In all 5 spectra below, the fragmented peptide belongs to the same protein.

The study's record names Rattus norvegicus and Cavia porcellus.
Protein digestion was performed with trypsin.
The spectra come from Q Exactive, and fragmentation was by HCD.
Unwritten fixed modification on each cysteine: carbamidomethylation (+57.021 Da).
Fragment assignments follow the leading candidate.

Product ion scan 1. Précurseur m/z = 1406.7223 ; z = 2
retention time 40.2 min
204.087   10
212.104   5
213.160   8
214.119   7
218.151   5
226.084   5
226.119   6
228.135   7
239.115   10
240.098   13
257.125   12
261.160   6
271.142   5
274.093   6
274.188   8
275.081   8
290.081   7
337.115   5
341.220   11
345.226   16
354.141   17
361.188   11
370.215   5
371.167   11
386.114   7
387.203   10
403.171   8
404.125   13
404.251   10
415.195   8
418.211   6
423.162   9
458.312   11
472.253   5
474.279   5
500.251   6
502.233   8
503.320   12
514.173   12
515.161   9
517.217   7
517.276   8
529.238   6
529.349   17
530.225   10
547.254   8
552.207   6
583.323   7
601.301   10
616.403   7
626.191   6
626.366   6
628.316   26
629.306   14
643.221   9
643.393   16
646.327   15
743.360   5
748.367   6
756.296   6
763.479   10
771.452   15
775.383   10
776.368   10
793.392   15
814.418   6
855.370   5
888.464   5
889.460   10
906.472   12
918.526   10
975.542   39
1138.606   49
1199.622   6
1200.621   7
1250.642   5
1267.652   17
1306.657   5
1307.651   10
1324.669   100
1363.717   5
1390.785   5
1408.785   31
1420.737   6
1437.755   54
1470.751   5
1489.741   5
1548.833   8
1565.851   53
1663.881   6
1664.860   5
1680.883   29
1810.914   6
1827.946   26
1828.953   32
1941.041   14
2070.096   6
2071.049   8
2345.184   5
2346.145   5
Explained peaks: y2+ at 274.188 | y3+ at 345.226 | y4+ at 458.312 | y5+ at 529.349 | y6+ at 643.393 | y7+ at 771.452 | y8+ at 918.526 | y9+ at 975.542 | y10+ at 1138.606 | y11+ at 1267.652 | y12+ at 1324.669 | y13+ at 1437.755 | y14+ at 1565.851 | y15+ at 1680.883 | y16+ at 1827.946 | y17+ at 1941.041 | y18+ at 2070.096 | b2+ at 213.160 | b3+ at 341.220 | b5+ at 583.323 | b6+ at 743.360 | y6-NH3+ at 626.366 | y12-H2O+ at 1306.657 | y12-NH3+ at 1307.651 | y13-NH3+ at 1420.737 | y14-NH3+ at 1548.833 | y16-NH3+ at 1810.914 | b7-NH3+ at 855.370 | b12-H2O+ at 1470.751 | internal VQ at 228.135 | internal QQ at 257.125 | internal LF at 261.160 | internal NC at 275.081 | internal CE at 290.081 | internal QQN at 371.167 | internal NCE-H2O at 386.114 | internal NCE at 404.125 | y16+ M+1 at 1828.953
Top candidate: LVQQNCELFDKLGEYGFQNALAVR, 99%

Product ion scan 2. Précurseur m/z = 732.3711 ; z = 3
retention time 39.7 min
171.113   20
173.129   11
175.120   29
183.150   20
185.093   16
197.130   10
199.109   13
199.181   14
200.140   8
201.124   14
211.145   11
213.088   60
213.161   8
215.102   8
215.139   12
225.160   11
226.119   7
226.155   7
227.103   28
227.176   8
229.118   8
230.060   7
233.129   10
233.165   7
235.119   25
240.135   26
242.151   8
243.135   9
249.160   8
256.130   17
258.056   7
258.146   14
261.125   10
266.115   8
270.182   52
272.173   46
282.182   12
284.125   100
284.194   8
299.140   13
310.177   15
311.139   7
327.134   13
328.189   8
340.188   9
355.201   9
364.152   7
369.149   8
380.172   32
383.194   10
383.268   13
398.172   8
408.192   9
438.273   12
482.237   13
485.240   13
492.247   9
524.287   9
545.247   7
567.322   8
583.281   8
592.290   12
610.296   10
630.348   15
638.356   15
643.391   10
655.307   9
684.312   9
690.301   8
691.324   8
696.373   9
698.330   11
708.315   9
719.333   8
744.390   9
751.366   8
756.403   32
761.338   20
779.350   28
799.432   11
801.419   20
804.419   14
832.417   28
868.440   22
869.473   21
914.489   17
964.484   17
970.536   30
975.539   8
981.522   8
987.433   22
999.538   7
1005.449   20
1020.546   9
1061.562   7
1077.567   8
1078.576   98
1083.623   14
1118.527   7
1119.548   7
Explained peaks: y2+ at 310.177 | y3+ at 438.273 | y4+ at 567.322 | y5+ at 638.356 | y6+ at 801.419 | y7+ at 964.484 | y8+ at 1077.567 | y12++ at 744.390 | b2+ at 235.119 | b4+ at 545.247 | b5+ at 708.315 | b6+ at 779.350 | b8+ at 1005.449 | b9+ at 1118.527 | b3-H2O+ at 380.172 | b5-H2O+ at 690.301 | b6-H2O+ at 761.338 | b8-H2O+ at 987.433
Top candidate: HPYFYAPELLYYAEKYK, 99%

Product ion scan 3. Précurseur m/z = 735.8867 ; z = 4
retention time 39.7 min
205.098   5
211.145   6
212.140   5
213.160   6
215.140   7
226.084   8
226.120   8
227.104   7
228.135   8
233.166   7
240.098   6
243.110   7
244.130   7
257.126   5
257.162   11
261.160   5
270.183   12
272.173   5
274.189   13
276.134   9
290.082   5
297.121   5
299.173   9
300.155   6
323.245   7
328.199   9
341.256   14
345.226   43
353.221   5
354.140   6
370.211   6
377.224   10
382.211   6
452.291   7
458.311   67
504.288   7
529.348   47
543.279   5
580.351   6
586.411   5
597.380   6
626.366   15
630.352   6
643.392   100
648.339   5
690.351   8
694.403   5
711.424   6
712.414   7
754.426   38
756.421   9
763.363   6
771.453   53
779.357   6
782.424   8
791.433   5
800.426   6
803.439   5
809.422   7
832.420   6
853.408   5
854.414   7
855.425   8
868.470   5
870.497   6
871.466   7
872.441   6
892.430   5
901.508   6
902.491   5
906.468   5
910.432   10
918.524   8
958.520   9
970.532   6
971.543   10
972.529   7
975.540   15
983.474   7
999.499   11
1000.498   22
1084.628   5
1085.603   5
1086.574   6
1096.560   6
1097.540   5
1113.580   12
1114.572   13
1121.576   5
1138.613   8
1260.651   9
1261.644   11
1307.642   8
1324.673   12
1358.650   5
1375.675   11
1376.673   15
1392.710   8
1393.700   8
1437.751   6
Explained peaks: y2+ at 274.189 | y3+ at 345.226 | y4+ at 458.311 | y5+ at 529.348 | y6+ at 643.392 | y7+ at 771.453 | y8+ at 918.524 | y9+ at 975.540 | y10+ at 1138.613 | y12+ at 1324.673 | y13+ at 1437.751 | b3+ at 341.256 | b5+ at 597.380 | b6+ at 711.424 | b8+ at 1000.498 | b9+ at 1113.580 | b10+ at 1260.651 | b11+ at 1375.675 | y2-NH3+ at 257.162 | y3-NH3+ at 328.199 | y6-NH3+ at 626.366 | y7-NH3+ at 754.426 | y8-NH3+ at 901.508 | y9-NH3+ at 958.520 | y10-NH3+ at 1121.576 | y12-NH3+ at 1307.642 | y15-NH3++ at 832.420 | b3-H2O+ at 323.245 | b4-NH3+ at 452.291 | b5-NH3+ at 580.351 | b6-NH3+ at 694.403 | b7-NH3+ at 854.414 | b8-NH3+ at 983.474 | b9-NH3+ at 1096.560 | b11-NH3+ at 1358.650 | b13-NH3++ at 800.426 | internal GF at 205.098 | internal LV at 213.160 | internal VQ at 228.135 | internal LF-CO at 233.166 | internal QN at 243.110 | internal DK at 244.130 | internal QQ at 257.126 | internal LF at 261.160 | internal FQ at 276.134 | internal CE at 290.082 | internal NAL at 299.173 | internal LGE at 300.155 | internal NALA at 370.211 | internal LFDK at 504.288 | b10+ M+1 at 1261.644 | b11+ M+1 at 1376.673
Top candidate: KLVQQNCELFDKLGEYGFQNALAVR, 99%

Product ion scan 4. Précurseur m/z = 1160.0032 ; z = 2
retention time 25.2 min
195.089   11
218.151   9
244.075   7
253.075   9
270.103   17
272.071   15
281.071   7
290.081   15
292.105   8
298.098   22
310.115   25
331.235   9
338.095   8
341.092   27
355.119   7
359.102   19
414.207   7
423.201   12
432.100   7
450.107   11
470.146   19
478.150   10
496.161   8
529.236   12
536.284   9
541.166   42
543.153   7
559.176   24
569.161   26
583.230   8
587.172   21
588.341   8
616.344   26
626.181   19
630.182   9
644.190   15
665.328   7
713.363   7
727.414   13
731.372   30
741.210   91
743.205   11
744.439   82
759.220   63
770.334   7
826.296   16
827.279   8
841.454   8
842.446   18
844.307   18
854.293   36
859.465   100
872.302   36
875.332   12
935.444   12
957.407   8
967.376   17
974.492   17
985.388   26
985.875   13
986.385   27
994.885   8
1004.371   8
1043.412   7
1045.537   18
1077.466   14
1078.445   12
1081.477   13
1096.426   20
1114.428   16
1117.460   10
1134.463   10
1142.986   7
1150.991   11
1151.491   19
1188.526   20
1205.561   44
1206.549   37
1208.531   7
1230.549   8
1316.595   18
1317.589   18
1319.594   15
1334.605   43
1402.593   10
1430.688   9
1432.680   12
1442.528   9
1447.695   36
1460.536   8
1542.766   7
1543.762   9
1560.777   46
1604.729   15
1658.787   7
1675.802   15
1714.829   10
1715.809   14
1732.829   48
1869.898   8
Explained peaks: y2+ at 218.151 | y3+ at 331.235 | y5+ at 588.341 | y6+ at 744.439 | y7+ at 859.465 | y8+ at 974.492 | y9+ at 1045.537 | y10+ at 1205.561 | y11+ at 1334.605 | y12+ at 1447.695 | y13+ at 1560.777 | y14+ at 1675.802 | y15+ at 1732.829 | y16+ at 1869.898 | y16++ at 935.444 | b2+ at 290.081 | b3+ at 450.107 | b4+ at 587.172 | b5+ at 644.190 | b6+ at 759.220 | b7+ at 872.302 | b8+ at 985.388 | b9+ at 1114.428 | b12+ at 1460.536 | b16++ at 994.885 | y6-NH3+ at 727.414 | y7-H2O+ at 841.454 | y7-NH3+ at 842.446 | y10-NH3+ at 1188.526 | y11-H2O+ at 1316.595 | y11-NH3+ at 1317.589 | y13-H2O+ at 1542.766 | y13-NH3+ at 1543.762 | y14-NH3+ at 1658.787 | y15-H2O+ at 1714.829 | y15-NH3+ at 1715.809 | b2-H2O+ at 272.071 | b3-H2O+ at 432.100 | b4-H2O+ at 569.161 | b5-H2O+ at 626.181 | b6-H2O+ at 741.210 | b7-H2O+ at 854.293 | b8-H2O+ at 967.376 | b9-H2O+ at 1096.426 | b12-H2O+ at 1442.528 | b16-H2O++ at 985.875 | a4+ at 559.176 | a7+ at 844.307 | p-H2O++ at 1150.991 | p-NH3++ at 1151.491 | internal HG at 195.089 | internal CH-CO at 270.103 | internal CH at 298.098 | internal HGD at 310.115 | internal CHG at 355.119 | internal RQE at 414.207 | internal HGDL at 423.201 | internal CHGD at 470.146 | internal DRQE at 529.236 | b16-H2O++ M+1 at 986.385
Top candidate: ECCHGDLLECADDRQELAK, 99%

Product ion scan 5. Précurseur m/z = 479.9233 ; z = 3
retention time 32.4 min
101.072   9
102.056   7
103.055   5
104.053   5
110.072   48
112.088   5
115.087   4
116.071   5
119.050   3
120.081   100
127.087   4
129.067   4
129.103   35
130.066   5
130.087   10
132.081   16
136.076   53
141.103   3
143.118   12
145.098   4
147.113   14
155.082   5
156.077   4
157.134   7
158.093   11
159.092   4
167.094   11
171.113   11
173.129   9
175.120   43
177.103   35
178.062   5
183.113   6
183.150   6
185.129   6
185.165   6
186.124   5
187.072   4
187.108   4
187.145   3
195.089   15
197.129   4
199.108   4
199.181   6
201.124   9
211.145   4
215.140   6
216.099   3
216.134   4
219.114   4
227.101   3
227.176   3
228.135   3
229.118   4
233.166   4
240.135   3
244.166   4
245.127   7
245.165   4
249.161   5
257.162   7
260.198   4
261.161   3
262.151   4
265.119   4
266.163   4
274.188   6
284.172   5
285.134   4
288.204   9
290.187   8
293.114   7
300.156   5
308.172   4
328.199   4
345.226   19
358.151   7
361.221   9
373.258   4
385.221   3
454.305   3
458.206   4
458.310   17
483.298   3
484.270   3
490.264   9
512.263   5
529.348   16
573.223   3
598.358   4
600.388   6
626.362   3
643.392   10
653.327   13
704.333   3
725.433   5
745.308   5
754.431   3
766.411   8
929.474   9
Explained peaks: y1+ at 175.120 | y2+ at 274.188 | y3+ at 345.226 | y4+ at 458.310 | y5+ at 529.348 | y6+ at 643.392 | b2+ at 171.113 | b3+ at 300.156 | y1-NH3+ at 158.093 | y2-NH3+ at 257.162 | y3-NH3+ at 328.199 | y6-NH3+ at 626.362 | a2+ at 143.118 | Q immonium at 101.072 | E immonium at 102.056 | R-NH3 immonium at 112.088 | F immonium at 120.081 | Y immonium at 136.076
Top candidate: LGEYGFQNALAVR, 99%

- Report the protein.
  Albumin (ALB, Q6WDN9, Cavia porcellus).

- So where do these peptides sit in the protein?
  HPYFYAPELLYYAEKYK (170-186), ECCHGDLLECADDRQELAK (268-286), KLVQQNCELFDKLGEYGFQNALAVR (410-434), LVQQNCELFDKLGEYGFQNALAVR (411-434), LGEYGFQNALAVR (422-434).

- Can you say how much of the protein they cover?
  61 of 608 residues (10%).